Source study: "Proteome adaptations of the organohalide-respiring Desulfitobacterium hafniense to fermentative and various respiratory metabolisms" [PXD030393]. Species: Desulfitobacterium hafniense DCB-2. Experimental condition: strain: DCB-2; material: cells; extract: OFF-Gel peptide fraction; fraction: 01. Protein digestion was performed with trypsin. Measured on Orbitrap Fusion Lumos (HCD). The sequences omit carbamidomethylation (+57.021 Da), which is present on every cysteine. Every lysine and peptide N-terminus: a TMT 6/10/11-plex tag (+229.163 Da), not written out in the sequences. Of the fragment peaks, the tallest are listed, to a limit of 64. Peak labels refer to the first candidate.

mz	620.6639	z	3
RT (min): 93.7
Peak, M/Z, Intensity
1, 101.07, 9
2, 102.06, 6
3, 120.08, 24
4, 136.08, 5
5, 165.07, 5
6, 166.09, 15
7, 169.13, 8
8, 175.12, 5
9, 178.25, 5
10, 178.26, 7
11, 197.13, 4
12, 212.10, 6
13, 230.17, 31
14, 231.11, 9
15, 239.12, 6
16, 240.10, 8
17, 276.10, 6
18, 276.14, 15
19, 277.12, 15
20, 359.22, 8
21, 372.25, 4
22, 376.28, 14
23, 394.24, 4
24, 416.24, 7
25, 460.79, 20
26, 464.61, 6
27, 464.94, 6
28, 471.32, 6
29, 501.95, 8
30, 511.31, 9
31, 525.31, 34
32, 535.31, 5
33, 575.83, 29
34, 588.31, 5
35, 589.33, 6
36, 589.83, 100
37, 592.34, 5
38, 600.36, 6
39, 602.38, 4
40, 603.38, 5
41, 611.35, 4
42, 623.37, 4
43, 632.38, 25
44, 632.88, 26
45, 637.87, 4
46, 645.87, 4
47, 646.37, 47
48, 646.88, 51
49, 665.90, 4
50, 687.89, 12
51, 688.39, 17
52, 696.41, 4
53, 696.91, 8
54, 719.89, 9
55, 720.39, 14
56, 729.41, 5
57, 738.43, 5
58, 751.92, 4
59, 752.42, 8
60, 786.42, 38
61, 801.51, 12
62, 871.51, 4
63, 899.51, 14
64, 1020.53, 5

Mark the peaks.
  589.83 b6 2+
  646.88 b7 2+ 13C
  646.37 b7 2+
  525.31 b5 2+
  230.17 intact tag
  120.08 imm. F
  460.79 b4 2+
  166.09 y1
  276.14 y2-H2O
  277.12 y2-NH3
  720.39 b8 2+ 13C
  719.89 b8 2+
  101.07 imm. Q
  359.22 b1
  416.24 b2
  102.06 imm. E
  535.31 a3

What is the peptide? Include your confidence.
EGFKEELM[Oxidation]QQF, very strong

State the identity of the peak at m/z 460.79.
The ion observed at m/z 460.79 is b4 2+. It represents the first 4 residues (EGFK), charge 2+.